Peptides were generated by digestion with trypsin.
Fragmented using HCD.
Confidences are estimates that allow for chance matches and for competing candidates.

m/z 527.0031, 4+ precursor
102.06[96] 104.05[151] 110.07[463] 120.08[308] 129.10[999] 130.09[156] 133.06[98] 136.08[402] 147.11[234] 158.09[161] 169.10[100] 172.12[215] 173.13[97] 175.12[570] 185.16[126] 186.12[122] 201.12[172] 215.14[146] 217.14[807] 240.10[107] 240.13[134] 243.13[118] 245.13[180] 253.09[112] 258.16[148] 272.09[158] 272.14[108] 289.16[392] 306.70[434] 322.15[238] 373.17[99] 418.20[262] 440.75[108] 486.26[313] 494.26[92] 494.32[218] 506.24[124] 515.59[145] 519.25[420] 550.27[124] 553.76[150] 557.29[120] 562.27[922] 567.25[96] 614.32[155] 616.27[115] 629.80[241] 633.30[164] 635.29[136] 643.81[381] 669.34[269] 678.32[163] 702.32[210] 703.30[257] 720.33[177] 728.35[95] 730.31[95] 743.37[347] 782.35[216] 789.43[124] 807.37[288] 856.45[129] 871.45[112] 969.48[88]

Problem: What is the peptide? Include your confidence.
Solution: KEDLAGGSLHDYVSNTENR (confidence 99%)

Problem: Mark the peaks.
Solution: 102.06 = immonium E, 110.07 = immonium H, 136.08 = immonium Y, 158.09 = y1-17, 173.13 = internal SL-28, 175.12 = y1, 201.12 = internal SL, 240.13 = b2-18, 253.09 = internal HD, 272.14 = y2-17, 289.16 = y2, 373.17 = b3, 418.20 = y3, 486.26 = b4, 519.25 = y4, 553.76 = b11-17(2+), 557.29 = b5, 562.27 = b11(2+), 616.27 = y5-17, 633.30 = y5, 635.29 = b12-17(2+), 643.81 = b12(2+), 702.32 = y6-18, 703.30 = y6-17, 720.33 = y6, 728.35 = b14-17(2+), 871.45 = b9